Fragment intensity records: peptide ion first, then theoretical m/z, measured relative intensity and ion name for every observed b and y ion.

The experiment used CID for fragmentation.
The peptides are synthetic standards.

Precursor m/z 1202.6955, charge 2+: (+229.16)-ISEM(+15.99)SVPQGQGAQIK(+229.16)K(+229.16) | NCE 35
```text
1512.926  1000 <y(10)>
892.465  300 <b(6)>
756.967  100 <y(10)^2>
793.396  100 <b(5)>
1102.735  100 <y(6)>
1287.815  100 <y(8)>
733.534  67 <y(2)>
846.618  67 <y(3)>
1015.061  67 <b(15)^2>
1031.572  67 <y(15)^2>
559.329  33 <b(3)>
974.676  33 <y(4)>
1117.576  33 <b(8)>
1302.656  33 <b(10)>
1611.995  33 <y(11)>
1671.857  33 <b(14)>
1699.027  33 <y(12)>
```

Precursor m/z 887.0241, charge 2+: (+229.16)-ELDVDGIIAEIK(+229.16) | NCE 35
```text
801.419  1000 <b(5)>
972.629  1000 <y(7)>
587.324  750 <b(3)>
802.524  590 <y(5)>
1186.724  380 <y(9)>
971.525  370 <b(7)>
689.440  310 <y(4)>
489.360  280 <y(2)>
376.276  230 <y(1)>
1084.609  210 <b(8)>
1087.656  210 <y(8)>
858.441  200 <b(6)>
1284.688  190 <b(10)>
618.402  150 <y(3)>
359.213  140 <b(1)>
686.392  140 <b(4)>
1155.646  130 <b(9)>
1301.751  110 <y(10)>
472.297  90 <b(2)>
1397.773  90 <b(11)>
1414.835  90 <y(11)>
915.608  40 <y(6)>
458.307  10 <y(6)^2>
```

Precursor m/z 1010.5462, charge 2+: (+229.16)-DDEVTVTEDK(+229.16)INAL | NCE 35
```text
944.999  1000 <b(13)^2>
909.480  790 <b(12)^2>
787.524  580 <y(5)>
1233.568  540 <b(9)>
795.917  520 <b(10)^2>
852.459  460 <b(11)^2>
460.224  410 <b(2)>
1132.641  370 <y(8)>
589.267  340 <b(3)>
888.451  290 <b(6)>
789.383  240 <b(5)>
1332.757  240 <y(10)>
688.335  230 <b(4)>
838.451  200 <y(13)^2>
902.551  200 <y(6)>
1560.868  140 <y(12)>
989.499  130 <b(7)>
1231.710  120 <y(9)>
1431.826  120 <y(11)>
345.197  100 <b(1)>
1031.593  90 <y(7)>
1118.542  90 <b(8)>
1675.895  50 <y(13)>
430.266  20 <y(4)>
716.416  20 <y(11)^2>
1590.826  10 <b(10)>
```

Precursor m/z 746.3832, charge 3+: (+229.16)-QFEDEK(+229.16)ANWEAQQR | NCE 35
```text
868.438  1000 <b(10)^2>
940.460  920 <y(13)^2>
710.877  870 <b(8)^2>
502.273  840 <y(4)>
749.367  750 <b(4)>
1032.015  710 <b(13)^2>
680.370  660 <y(9)^2>
802.405  510 <y(11)^2>
618.337  460 <b(6)^2>
634.340  430 <b(3)>
653.856  410 <b(7)^2>
358.229  360 <b(1)>
903.957  310 <b(11)^2>
967.986  310 <b(12)^2>
803.917  280 <b(9)^2>
931.438  280 <y(7)>
878.409  260 <b(5)>
1002.475  240 <y(8)>
817.395  220 <y(6)>
866.926  200 <y(12)^2>
631.316  160 <y(5)>
505.297  140 <b(2)>
431.236  60 <y(3)>
303.178  40 <y(2)>
501.741  30 <y(8)^2>
1488.776  20 <y(10)>
1235.667  10 <b(6)>
1306.704  10 <b(7)>
1359.733  10 <y(9)>
1603.803  10 <y(11)>
```

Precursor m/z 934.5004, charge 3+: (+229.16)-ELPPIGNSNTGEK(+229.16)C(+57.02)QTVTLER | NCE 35
```text
1165.602  1000 <y(19)^2>
472.297  240 <b(2)>
359.213  180 <b(1)>
1117.076  180 <y(18)^2>
1222.144  170 <y(20)^2>
1314.191  150 <b(20)^2>
682.382  120 <y(9)^2>
1012.007  110 <y(16)^2>
898.501  90 <b(13)^2>
779.486  70 <b(5)>
1142.604  60 <b(17)^2>
775.414  50 <y(11)^2>
569.350  40 <b(3)>
718.409  40 <y(6)>
882.959  40 <y(13)^2>
1006.499  40 <y(8)>
1068.549  40 <y(17)^2>
359.708  30 <y(6)^2>
518.293  30 <y(4)>
836.508  30 <b(6)>
846.468  30 <y(7)>
983.497  30 <y(15)^2>
1042.546  30 <b(15)^2>
617.362  20 <y(5)>
746.903  20 <y(10)^2>
825.938  20 <y(12)^2>
950.551  20 <b(7)>
1093.070  20 <b(16)^2>
1151.626  20 <b(9)>
1249.670  20 <b(19)^2>
1363.756  20 <y(9)>
1438.738  20 <b(12)>
926.475  10 <y(14)^2>
1037.583  10 <b(8)>
1193.128  10 <b(18)^2>
1549.821  10 <y(11)>
```

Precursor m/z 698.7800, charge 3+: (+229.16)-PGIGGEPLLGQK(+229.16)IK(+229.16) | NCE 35
```text
677.963  1000 <y(8)^2>
799.506  640 <y(11)^2>
740.414  510 <b(6)>
803.490  360 <b(12)^2>
860.032  290 <b(13)^2>
1031.698  250 <y(5)>
516.352  240 <y(5)^2>
376.276  220 <y(1)>
572.895  210 <y(6)^2>
497.328  200 <b(3)>
489.360  180 <y(2)>
846.618  180 <y(3)>
950.551  150 <b(8)>
384.244  140 <b(2)>
884.558  140 <y(13)^2>
770.995  130 <y(10)^2>
856.048  120 <y(12)^2>
1354.919  120 <y(8)>
487.842  80 <y(4)^2>
554.350  80 <b(4)>
1063.635  80 <b(9)>
611.371  70 <b(5)>
423.812  50 <y(3)^2>
742.484  50 <y(9)^2>
1144.782  50 <y(6)>
974.676  40 <y(4)>
1120.656  30 <b(10)>
1248.715  30 <b(11)>
629.437  20 <y(7)^2>
837.467  20 <b(7)>
1598.004  10 <y(11)>
```

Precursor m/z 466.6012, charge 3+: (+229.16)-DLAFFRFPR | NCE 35
```text
527.303  1000 <y(8)^2>
529.318  590 <b(3)>
676.387  350 <b(4)>
490.282  330 <b(6)^2>
345.197  270 <b(1)>
419.240  240 <y(3)>
458.281  230 <b(2)>
612.342  180 <b(8)^2>
563.816  170 <b(7)^2>
272.172  100 <y(2)>
175.119  70 <y(1)>
435.243  70 <y(6)^2>
361.708  50 <y(5)^2>
823.455  40 <b(5)>
210.124  20 <y(3)^2>
288.174  20 <y(4)^2>
470.761  20 <y(7)^2>
722.410  20 <y(5)>
```

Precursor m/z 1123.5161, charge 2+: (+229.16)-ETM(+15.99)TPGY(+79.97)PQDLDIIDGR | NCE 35
```text
1105.447  1000 <b(7)>
801.446  360 <y(7)>
573.336  240 <y(5)>
1538.689  240 <y(13)>
1141.585  230 <y(10)>
1445.586  190 <b(10)>
708.344  170 <b(4)>
1673.697  100 <b(12)>
1441.636  90 <y(12)>
460.251  70 <y(4)>
862.418  70 <b(6)>
916.473  60 <y(8)>
607.296  50 <b(3)>
688.362  50 <y(6)>
1044.532  50 <y(9)>
1639.736  50 <y(14)>
359.213  40 <b(1)>
1786.781  40 <b(13)>
1330.559  30 <b(9)>
1558.670  30 <b(11)>
1887.819  30 <y(16)>
347.167  20 <y(3)>
769.848  20 <y(13)^2>
805.396  20 <b(5)>
820.372  20 <y(14)^2>
893.890  20 <y(15)^2>
944.413  20 <y(16)^2>
1202.500  20 <b(8)>
1384.614  20 <y(11)>
1899.865  20 <b(14)>
458.740  10 <y(8)^2>
```

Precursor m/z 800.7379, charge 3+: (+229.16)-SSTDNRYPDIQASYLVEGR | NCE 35
```text
890.952  1000 <y(15)^2>
620.309  570 <b(4)>
633.302  540 <b(9)^2>
1135.611  300 <y(10)>
1085.037  190 <b(17)^2>
970.981  140 <b(15)^2>
445.730  80 <b(6)^2>
914.439  80 <b(14)^2>
1020.515  70 <b(16)^2>
753.873  60 <b(11)^2>
823.431  60 <y(7)>
1022.527  60 <y(9)>
1113.547  60 <b(18)^2>
734.352  50 <b(5)>
894.468  50 <y(8)>
1347.690  50 <y(12)>
505.282  40 <b(3)>
736.399  40 <y(6)>
755.880  40 <y(13)^2>
789.391  40 <b(12)^2>
1042.506  40 <y(18)^2>
527.262  30 <b(7)^2>
689.844  30 <b(10)^2>
832.908  30 <b(13)^2>
833.931  30 <y(14)^2>
232.140  20 <y(2)>
573.336  20 <y(5)>
575.788  20 <b(8)^2>
625.822  20 <y(11)^2>
674.349  20 <y(12)^2>
948.466  20 <y(16)^2>
1510.754  20 <y(13)>
230.629  10 <y(4)^2>
317.202  10 <b(1)>
460.251  10 <y(4)>
998.990  10 <y(17)^2>
```

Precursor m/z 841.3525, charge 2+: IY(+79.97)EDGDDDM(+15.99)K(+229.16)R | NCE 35
```text
541.261  1000 <y(7)^2>
794.439  440 <y(4)>
679.412  360 <y(3)>
909.466  340 <y(5)>
601.191  330 <b(4)>
598.774  300 <y(8)^2>
773.239  290 <b(6)>
455.237  270 <y(5)^2>
532.377  270 <y(2)>
1081.515  270 <y(7)>
1003.293  210 <b(8)>
888.266  190 <b(7)>
663.296  160 <y(9)^2>
357.121  150 <b(2)>
784.810  150 <y(10)^2>
486.164  140 <b(3)>
1507.586  60 <b(10)>
512.750  50 <y(6)^2>
754.297  40 <b(10)^2>
658.212  30 <b(5)>
1196.542  30 <y(8)>
1024.493  20 <y(6)>
1150.328  20 <b(9)>
```

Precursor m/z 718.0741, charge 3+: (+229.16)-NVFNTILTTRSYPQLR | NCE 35
```text
933.010  1000 <b(14)^2>
989.552  820 <b(15)^2>
820.454  560 <b(12)^2>
805.441  520 <b(5)>
918.525  470 <b(6)>
763.410  440 <y(6)>
704.393  400 <b(4)>
919.511  360 <y(7)>
513.314  290 <y(4)>
695.406  260 <b(10)^2>
676.378  200 <y(5)>
738.922  200 <b(11)^2>
905.005  180 <y(15)^2>
443.282  170 <b(2)>
1031.609  170 <b(7)>
855.470  130 <y(14)^2>
590.350  120 <b(3)>
781.936  110 <y(13)^2>
868.980  100 <b(13)^2>
724.915  90 <y(12)^2>
674.391  80 <y(11)^2>
510.783  60 <y(8)^2>
617.849  50 <y(10)^2>
1132.656  50 <b(8)>
460.259  40 <y(7)^2>
561.307  40 <y(9)^2>
288.203  30 <y(2)>
344.213  30 <b(1)>
416.262  30 <y(3)>
1233.704  20 <b(9)>
1234.690  20 <y(10)>
1020.559  10 <y(8)>
1121.606  10 <y(9)>
```

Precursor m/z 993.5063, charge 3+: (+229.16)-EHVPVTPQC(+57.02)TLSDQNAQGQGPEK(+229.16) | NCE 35
```text
659.393  1000 <y(4)>
595.340  880 <b(3)>
844.473  860 <y(6)>
1044.005  580 <y(17)^2>
1160.563  530 <b(19)^2>
1068.023  480 <b(17)^2>
892.509  430 <b(6)>
847.424  390 <b(13)^2>
972.531  350 <y(7)>
791.461  340 <b(5)>
602.371  310 <y(3)>
496.272  250 <b(2)>
911.454  230 <b(14)^2>
968.475  220 <b(15)^2>
1189.074  210 <b(20)^2>
376.276  200 <y(1)>
1157.611  200 <y(9)>
1487.729  200 <y(12)>
1285.670  190 <y(10)>
787.451  140 <y(5)>
1003.994  120 <b(16)^2>
1400.697  110 <y(11)>
1117.620  100 <b(8)>
1491.783  100 <b(11)>
1693.842  90 <b(13)>
746.395  80 <b(11)^2>
359.213  70 <b(1)>
789.911  70 <b(12)^2>
1096.534  50 <b(18)^2>
643.339  40 <y(10)^2>
1310.653  40 <y(22)^2>
486.769  30 <y(7)^2>
505.318  30 <y(2)>
689.853  30 <b(10)^2>
1144.063  30 <y(19)^2>
1242.124  30 <y(21)^2>
1277.651  30 <b(9)>
1578.815  30 <b(12)>
1600.813  30 <y(13)>
495.285  20 <b(7)^2>
692.393  20 <b(4)>
744.368  20 <y(12)^2>
800.910  20 <y(13)^2>
851.434  20 <y(14)^2>
1378.699  20 <b(10)>
1701.860  20 <y(14)>
1821.900  20 <b(14)>
396.234  10 <b(5)^2>
446.758  10 <b(6)^2>
579.309  10 <y(9)^2>
700.852  10 <y(11)^2>
1237.600  10 <b(21)^2>
1861.891  10 <y(15)>
1935.943  10 <b(15)>
```

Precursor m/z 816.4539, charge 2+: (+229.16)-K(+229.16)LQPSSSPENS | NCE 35
```text
763.933  1000 <b(10)^2>
828.571  620 <b(3)>
707.284  590 <y(7)>
1186.720  400 <b(7)>
593.863  230 <b(7)^2>
446.188  200 <y(4)>
700.512  190 <b(2)>
587.428  180 <b(1)>
804.337  180 <y(8)>
550.347  140 <b(6)^2>
1099.688  130 <b(6)>
1012.656  100 <b(5)>
506.831  90 <b(5)^2>
533.220  50 <y(5)>
642.390  20 <b(8)^2>
932.396  20 <y(9)>
1045.480  20 <y(10)>
1412.815  20 <b(9)>
620.252  10 <y(6)>
```

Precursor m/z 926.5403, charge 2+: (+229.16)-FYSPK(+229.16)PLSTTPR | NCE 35
```text
1225.747  1000 <y(9)>
1312.779  720 <y(10)>
1475.842  620 <y(11)>
540.302  610 <b(2)>
771.436  590 <y(7)>
1081.645  560 <b(5)>
627.334  490 <b(3)>
377.239  380 <b(1)>
738.425  380 <y(11)^2>
613.377  360 <y(9)^2>
790.958  310 <b(10)^2>
656.893  280 <y(10)^2>
1580.909  180 <b(10)>
740.434  140 <b(9)^2>
839.484  120 <b(11)^2>
1291.781  100 <b(7)>
561.299  90 <y(5)>
1677.962  80 <b(11)>
689.910  70 <b(8)^2>
1479.861  60 <b(9)>
646.394  50 <b(7)^2>
1128.694  50 <y(8)>
724.387  40 <b(4)>
1378.813  40 <b(8)>
386.222  30 <y(7)^2>
474.267  30 <y(4)>
674.383  20 <y(6)>
272.172  10 <y(2)>
337.695  10 <y(6)^2>
373.219  10 <y(3)>
```